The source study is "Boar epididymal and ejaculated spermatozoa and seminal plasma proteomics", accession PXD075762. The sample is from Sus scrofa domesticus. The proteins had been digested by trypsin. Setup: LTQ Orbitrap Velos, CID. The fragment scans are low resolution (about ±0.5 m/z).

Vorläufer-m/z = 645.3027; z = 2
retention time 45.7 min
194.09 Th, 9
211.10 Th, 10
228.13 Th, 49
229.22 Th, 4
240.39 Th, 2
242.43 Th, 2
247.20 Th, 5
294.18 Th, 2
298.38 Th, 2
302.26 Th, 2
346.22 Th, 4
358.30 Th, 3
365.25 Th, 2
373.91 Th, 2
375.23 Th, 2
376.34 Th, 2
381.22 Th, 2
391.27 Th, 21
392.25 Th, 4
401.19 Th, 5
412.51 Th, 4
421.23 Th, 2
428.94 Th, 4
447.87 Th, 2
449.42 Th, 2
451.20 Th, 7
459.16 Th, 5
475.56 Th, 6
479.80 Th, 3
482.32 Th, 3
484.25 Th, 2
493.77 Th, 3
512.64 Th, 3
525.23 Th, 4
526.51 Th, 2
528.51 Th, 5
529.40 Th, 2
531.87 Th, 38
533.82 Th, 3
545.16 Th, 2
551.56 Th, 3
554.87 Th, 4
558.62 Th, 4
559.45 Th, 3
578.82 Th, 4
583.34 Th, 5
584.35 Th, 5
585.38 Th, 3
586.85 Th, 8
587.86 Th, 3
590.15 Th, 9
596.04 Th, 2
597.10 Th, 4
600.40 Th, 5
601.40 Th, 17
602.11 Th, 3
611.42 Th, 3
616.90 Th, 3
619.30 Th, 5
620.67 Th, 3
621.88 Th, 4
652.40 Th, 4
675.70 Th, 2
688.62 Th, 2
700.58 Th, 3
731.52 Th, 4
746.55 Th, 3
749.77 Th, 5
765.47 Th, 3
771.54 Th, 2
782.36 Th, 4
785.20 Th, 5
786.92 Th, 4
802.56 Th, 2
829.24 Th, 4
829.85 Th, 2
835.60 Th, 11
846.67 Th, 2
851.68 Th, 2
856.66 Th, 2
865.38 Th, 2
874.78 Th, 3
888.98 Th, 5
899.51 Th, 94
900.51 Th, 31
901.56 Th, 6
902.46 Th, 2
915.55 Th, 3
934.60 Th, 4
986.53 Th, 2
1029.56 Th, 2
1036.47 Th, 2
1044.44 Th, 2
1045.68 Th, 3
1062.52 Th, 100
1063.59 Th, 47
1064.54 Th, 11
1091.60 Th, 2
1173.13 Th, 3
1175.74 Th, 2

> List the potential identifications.
VQYPNYC[+57.0215]AFK (prob. 0.99)

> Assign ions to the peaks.
294.18 y2 +FK; 365.25 y3 +A; 525.23 y4 +C[+57.0215]; 899.51 y7 +PNY; 1062.52 y8 +Y; 531.87 y8^2+; 228.13 b2 +VQ; 391.27 b3 +Y; 765.47 b6 +PNY; 211.10 b2-NH3; 584.35 b5-H2O; 392.25 b3 M+1; 900.51 y7 M+1; 1063.59 y8 M+1

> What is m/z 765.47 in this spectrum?
At m/z 765.47 the ion is b6, which denotes the first 6 residues (VQYPNY), charge 1+.

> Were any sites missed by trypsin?
None.

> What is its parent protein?
Acrosin-binding protein (ACRBP, Q29016), residues 478 to 487 (other genes whose proteins hold it: 1).

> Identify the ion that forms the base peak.
You are looking at y8 at m/z 1062.52, which corresponds to the last 8 residues (YPNYCAFK), charge 1+.